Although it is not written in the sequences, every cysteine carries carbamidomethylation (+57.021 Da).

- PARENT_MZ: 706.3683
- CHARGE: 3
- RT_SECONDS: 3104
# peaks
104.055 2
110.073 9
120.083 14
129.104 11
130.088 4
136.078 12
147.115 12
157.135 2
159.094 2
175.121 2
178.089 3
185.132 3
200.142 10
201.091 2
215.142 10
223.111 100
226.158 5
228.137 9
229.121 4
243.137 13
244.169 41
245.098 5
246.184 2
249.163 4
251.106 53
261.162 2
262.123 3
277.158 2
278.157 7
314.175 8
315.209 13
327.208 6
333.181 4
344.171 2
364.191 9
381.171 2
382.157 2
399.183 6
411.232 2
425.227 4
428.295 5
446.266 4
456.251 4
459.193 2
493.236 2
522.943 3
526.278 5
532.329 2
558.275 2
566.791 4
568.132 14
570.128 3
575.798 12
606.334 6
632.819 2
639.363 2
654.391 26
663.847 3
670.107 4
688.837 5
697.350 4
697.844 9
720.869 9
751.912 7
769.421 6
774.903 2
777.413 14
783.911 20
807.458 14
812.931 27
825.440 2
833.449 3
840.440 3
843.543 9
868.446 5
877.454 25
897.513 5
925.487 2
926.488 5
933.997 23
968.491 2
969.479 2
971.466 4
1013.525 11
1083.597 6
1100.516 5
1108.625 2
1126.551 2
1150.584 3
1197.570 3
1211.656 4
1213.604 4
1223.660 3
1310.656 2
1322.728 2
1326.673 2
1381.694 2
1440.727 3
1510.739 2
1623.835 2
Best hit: SYLEALNDGAWKDPEIAPK
Est. probability: 99%
Modified residues: none | Monoisotopic mass: 2116.0477 Da | Precursor mass error: +16.7 ppm | Matched intensity: 64% | Backbone bonds with an ion: 15 of 18 | Protein match: histidine kinase (walK, A0A5E9H107) | Location: 395-413 | Residues whose order the peaks leave open: S1-Y2, G9-A10, P14-E15
Labelled peaks:
- a2+, 223.111
- b2+, 251.106
- y2+, 244.169
- y15++, 812.931
- y6+, 654.391
- y16++, 877.454
- y17++, 933.997
- y14++, 777.413
- y3+, 315.209
- internal LE, 243.137
- Y immonium, 136.078
- y1+, 147.115
- y1-H2O+, 129.104
- internal LN-CO, 200.142
- internal LE-CO, 215.142
- b3+, 364.191
- y13++, 720.869
- internal LN, 228.137
- internal LEA, 314.175
- y7+, 769.421
- y11++, 606.334
- y9+, 1083.597
- y8+, 897.513
- y2-H2O+, 226.158
- y4+, 428.295
- y16-H2O++, 868.446
- y1-NH3+, 130.088
- y11+, 1211.656
- internal YL-CO, 249.163
- y13+, 1440.727
- y12++, 663.847
- internal AL, 185.132
- b4+, 493.236
- internal YL, 277.158
- internal PEIA, 411.232
- internal AL-CO, 157.135
- W immonium, 159.094
- internal EA, 201.091
- y17-NH3++, 925.487
Likely co-fragmented peptide: FNHSTWLTFMK, charge 2, m/z 706.36; its peaks: b2+ 262.123, y2+ 278.157, b3+ 399.183, y3+ 425.227, y4+ 526.278, y5+ 639.363, y6+ 825.440, y7+ 926.488, y8+ 1013.525, y9+ 1150.584

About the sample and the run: Sample conditions: material: bacterial cells; medium: meat simulation medium; time: exponential growth phase. Proteins were proteolysed with trypsin. Acquisition: HCD on Q Exactive HF-X.